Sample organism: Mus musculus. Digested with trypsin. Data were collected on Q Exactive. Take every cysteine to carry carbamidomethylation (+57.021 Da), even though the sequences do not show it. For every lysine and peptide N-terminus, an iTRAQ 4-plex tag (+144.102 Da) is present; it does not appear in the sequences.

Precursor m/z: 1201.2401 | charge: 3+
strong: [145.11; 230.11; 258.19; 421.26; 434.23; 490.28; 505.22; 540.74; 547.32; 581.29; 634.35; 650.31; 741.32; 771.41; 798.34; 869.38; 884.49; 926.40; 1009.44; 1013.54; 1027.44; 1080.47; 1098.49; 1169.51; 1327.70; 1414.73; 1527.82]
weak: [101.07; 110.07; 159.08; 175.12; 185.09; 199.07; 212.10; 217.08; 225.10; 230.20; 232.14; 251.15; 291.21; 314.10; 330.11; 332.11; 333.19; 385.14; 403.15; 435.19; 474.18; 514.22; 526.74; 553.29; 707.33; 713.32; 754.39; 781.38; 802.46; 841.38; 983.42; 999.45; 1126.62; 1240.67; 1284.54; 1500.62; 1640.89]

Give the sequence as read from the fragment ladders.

The precursor m/z of 1201.2401 at charge 3+ translates to a neutral mass of 3600.698 Da.

y series, C-terminal residue first, counted from water plus a proton (19.018):
y1 175.12: +156.10 = R
y2 232.14: +57.02 = G
y3 333.19: +101.05 = T
y4 434.23: +101.04 = T
y5 547.32: +113.09 = L/I
y6 634.35: +87.03 = S
y7 771.41: +137.06 = H
y8 884.49: +113.08 = L/I
y9 1013.54: +129.05 = E
y10 1126.62: +113.08 = L/I
y11 1240.67: +114.05 = N
y12 1327.70: +87.03 = S
y13 1414.73: +87.03 = S
y14 1527.82: +113.09 = L/I
y15 1640.89: +113.07 = L/I
MH+ - last y ion: 1960.82 = an unresolved gap

b series, read from the N-terminus, starting from a proton (1.007):
b1 258.19: +257.18 = L/I with the terminal +144.10
b2 421.26: +163.07 = Y
b3 581.29: +160.03 = C(+57.02)
b4 741.32: +160.03 = C(+57.02)
b5 798.34: +57.02 = G
b6 869.38: +71.04 = A
b7 926.40: +57.02 = G
b8 1027.44: +101.04 = T
b9 1098.49: +71.05 = A
b10 1169.51: +71.02 = A
b11 1284.54: +115.03 = D
b13 1500.62: +216.08 = a gap (could be D + T, or E + S, in either order)

Across the two ladders, b 1500.62 to the complement of y 1640.89: 461.20 = an unresolved gap

These steps get as far as LYCCGAGTAAD<216.08><461.20>LLSSNLELHSLTTGR, leaving the gaps open. L is written for L/I.

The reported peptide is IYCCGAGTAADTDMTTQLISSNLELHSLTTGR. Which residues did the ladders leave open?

Gap 216.08 -> TD (216.075)
Gap 461.20 -> MTTQ (461.194)
Calculated mass 3600.698 Da; observed 3600.698 Da.

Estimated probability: 0.99
Ion assignments: 101.07 immonium Q, 110.07 immonium H, 145.11 intact tag, 159.08 GT internal, 175.12 y1, 199.07 DT-18 internal, 212.10 TQ-18 internal, 217.08 DT internal, 225.10 HS internal, 230.11 TQ internal, 230.20 a1, 232.14 y2, 251.15 LH internal, 258.19 b1, 314.10 DTD-18 internal, 332.11 DTD internal, 333.19 y3, 403.15 ADTD internal, 421.26 b2, 434.23 y4, 547.32 y5, 553.29 a3, 581.29 b3, 634.35 y6, 713.32 a4, 741.32 b4, 754.39 y7-17, 771.41 y7, 798.34 b5, 841.38 a6, 869.38 b6, 884.49 y8, 926.40 b7, 999.45 a8, 1009.44 b8-18, 1013.54 y9, 1027.44 b8, 1080.47 b9-18, 1098.49 b9, 1126.62 y10, 1169.51 b10, 1240.67 y11, 1284.54 b11, 1327.70 y12, 1414.73 y13, 1500.62 b13, 1527.82 y14, 1640.89 y15